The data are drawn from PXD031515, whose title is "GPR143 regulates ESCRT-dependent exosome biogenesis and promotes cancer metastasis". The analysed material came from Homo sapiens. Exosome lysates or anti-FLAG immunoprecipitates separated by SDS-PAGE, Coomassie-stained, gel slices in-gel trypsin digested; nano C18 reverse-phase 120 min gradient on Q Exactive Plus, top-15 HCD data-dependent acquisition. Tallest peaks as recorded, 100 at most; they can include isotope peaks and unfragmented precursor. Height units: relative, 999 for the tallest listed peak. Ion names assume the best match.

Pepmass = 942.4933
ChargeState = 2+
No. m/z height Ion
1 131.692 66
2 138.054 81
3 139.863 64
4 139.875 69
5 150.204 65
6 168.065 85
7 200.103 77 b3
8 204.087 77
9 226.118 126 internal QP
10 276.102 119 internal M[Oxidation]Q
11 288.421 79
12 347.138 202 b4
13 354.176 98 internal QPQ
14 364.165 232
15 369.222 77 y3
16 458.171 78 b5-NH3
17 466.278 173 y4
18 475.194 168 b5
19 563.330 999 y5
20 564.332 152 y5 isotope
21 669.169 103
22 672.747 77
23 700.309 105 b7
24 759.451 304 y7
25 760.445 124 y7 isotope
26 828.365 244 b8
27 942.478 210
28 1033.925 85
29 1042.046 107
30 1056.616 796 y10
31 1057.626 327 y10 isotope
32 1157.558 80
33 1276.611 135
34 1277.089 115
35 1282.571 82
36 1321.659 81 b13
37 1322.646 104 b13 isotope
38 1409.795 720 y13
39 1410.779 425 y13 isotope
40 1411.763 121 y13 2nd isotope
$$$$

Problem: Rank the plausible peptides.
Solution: AGAM[Oxidation]QPQQPSLPVPPPPR
Reliability: 99%
Competing matches: none found

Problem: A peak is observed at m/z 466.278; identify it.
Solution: The peak at m/z 466.278 comes from y4, that is, the last 4 residues (PPPR), charge 1+.

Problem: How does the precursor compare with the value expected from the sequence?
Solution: By calculation the m/z is 942.4935, which means an error of -0.2 ppm.